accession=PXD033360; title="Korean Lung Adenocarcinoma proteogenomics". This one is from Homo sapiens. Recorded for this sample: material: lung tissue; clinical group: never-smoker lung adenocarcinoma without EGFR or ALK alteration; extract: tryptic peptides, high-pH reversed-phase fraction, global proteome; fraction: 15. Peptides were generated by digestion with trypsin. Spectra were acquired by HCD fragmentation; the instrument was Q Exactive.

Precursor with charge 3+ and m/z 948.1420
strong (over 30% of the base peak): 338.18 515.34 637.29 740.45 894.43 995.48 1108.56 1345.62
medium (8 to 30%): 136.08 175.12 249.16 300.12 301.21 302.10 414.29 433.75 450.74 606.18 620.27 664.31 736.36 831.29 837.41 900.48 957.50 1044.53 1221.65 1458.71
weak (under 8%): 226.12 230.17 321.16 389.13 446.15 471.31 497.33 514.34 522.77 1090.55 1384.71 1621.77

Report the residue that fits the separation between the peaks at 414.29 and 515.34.
Measured gap 101.05 versus residue mass 101.05: a match to threonine (T).

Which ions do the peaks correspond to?
y(2) 338.18, b(3) 515.34, b(5) 740.45, y(5) 637.29, y(8) 894.43, y(9) 995.48, b(11) 1345.62, y(10) 1108.56, b(6) 900.48, b(2) 414.29, imm(Y) 136.08, b(12) 1458.71, y(11) 1221.65, y(5)-NH3 620.27, b(7) 957.50, y(1) 175.12, y(6) 736.36, b(8) 1044.53, y(7) 837.41, b(1) 301.21, internal GED 302.10, internal PSD 300.12, y(10)-H2O 1090.55, y(12) 1384.71, internal PQ 226.12, internal SGED 389.13, y(2)-NH3 321.16, whole tag 230.17, b(13) 1621.77, b(3)-H2O 497.33

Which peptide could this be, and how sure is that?
(+229.16)-ALTPQC(+57.02)GSGEDLYILTGTVPSDYR (0.99)

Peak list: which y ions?
y1, y2, y5, y6, y7, y8, y9, y10, y11 and y12.

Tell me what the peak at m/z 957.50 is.
Ion: b(7). m/z: 957.50. Corresponds to the first 7 residues (ALTPQCG), charge 1+.

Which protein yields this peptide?
Endonuclease domain-containing 1 protein (ENDOD1, O94919), residues 185 to 208.

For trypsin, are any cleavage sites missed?
Missed sites: 0.